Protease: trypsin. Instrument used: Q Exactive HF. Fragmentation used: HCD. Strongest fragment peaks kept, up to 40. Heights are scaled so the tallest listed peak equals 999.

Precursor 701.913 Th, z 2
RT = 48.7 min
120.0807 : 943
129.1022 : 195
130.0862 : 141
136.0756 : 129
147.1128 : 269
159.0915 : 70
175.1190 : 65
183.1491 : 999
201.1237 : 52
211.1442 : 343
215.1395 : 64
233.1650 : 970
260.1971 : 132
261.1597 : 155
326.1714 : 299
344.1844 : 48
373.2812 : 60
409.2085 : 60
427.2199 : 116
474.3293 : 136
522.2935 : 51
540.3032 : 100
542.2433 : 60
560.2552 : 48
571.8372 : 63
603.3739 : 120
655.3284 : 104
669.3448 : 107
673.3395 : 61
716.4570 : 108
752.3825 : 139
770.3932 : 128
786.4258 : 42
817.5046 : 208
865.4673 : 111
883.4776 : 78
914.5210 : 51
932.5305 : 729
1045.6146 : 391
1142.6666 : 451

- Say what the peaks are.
  int. IP-CO at 183.1491, a2 at 233.1650, immonium F at 120.0807, y8 at 932.5305, y10 at 1142.6666, y9 at 1045.6146, int. IP at 211.1442, int. PLD at 326.1714, y1 at 147.1128, y7 at 817.5046, y1-H2O at 129.1022, b2 at 261.1597, y1-NH3 at 130.0862, y4 at 474.3293, y2 at 260.1971, y5 at 603.3739, int. PLDT at 427.2199, y6 at 716.4570, int. PLDTLE at 669.3448, int. PLDTL at 540.3032, int. TL at 215.1395, y10++ at 571.8372, y3 at 373.2812, y8-H2O at 914.5210, int. TLE at 344.1844

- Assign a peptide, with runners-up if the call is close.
  FIPLDTLETLLK
Estimated confidence: 99%
Alternatives: none found

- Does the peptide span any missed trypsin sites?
  There are none.

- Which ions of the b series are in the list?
  b2.